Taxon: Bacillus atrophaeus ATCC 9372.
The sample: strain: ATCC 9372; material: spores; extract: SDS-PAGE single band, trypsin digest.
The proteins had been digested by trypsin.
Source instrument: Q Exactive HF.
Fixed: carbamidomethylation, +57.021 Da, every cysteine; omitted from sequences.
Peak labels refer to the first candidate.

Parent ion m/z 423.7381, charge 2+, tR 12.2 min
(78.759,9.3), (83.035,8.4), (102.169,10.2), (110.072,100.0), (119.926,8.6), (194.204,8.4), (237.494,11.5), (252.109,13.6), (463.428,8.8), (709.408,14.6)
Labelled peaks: {"y6": 709.408, "b2": 252.109, "immonium H": 110.072}
Top candidate: HNGLIHR
Estimated confidence: highly likely
Modified residues: none | Elemental formula: C36H59N15O9 | Calculated monoisotopic mass: 845.4620 Da | Intensity explained: 66% | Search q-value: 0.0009 | Neutral mass: 845.462 Da | Order taken from the database: G3-R7